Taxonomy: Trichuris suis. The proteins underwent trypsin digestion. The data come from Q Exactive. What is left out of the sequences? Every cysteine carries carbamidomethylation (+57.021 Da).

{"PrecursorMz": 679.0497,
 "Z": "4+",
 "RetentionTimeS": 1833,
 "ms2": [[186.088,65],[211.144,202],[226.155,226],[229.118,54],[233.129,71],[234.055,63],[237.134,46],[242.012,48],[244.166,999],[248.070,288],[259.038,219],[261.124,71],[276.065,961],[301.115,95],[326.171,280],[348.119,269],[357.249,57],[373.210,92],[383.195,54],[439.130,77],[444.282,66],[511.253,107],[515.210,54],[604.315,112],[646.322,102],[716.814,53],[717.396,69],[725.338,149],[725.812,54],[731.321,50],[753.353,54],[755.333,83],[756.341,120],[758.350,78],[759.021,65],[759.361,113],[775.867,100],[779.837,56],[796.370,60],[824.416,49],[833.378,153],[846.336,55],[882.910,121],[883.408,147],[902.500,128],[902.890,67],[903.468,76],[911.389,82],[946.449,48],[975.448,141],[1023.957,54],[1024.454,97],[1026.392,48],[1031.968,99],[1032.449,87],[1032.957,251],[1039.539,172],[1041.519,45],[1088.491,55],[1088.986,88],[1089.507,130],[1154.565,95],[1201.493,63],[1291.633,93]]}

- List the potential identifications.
  DCYPLDGQVDVCHDHGQICSLPK [0.99]

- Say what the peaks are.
  - 186.088: internal-GQ
- 211.144: internal-PL
- 226.155: y2-H2O
- 229.118: internal-LD
- 233.129: internal-YP-CO
- 244.166: y2
- 248.070: a2
- 261.124: internal-YP
- 276.065: b2
- 301.115: internal-DGQ
- 326.171: internal-PLD
- 357.249: y3
- 383.195: internal-PLDG
- 439.130: b3
- 444.282: y4
- 511.253: internal-PLDGQ
- 604.315: y5
- 646.322: y11++
- 717.396: y6
- 759.021: y20+++
- 759.361: y20+++ isotope
- 775.867: y13++
- 833.378: y14++
- 882.910: y15++
- 883.408: y15++ isotope
- 975.448: y17++
- 1023.957: y18-H2O++
- 1024.454: y18-NH3++
- 1032.957: y18++
- 1039.539: y9
- 1089.507: y19++
- 1154.565: y10
- 1291.633: y11

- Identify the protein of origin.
  Uncharacterized protein (M513_10152, A0A085LVK4), residues 96 to 118; it is shared, with other genes numbering 1.

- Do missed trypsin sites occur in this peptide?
  It has none.

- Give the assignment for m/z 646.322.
  Identity of m/z 646.322: y11++ - the last 11 residues (HDHGQICSLPK), charge 2+.

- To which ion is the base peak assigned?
  The ion y2 gives the peak at m/z 244.166; it corresponds to the last 2 residues (PK), charge 1+.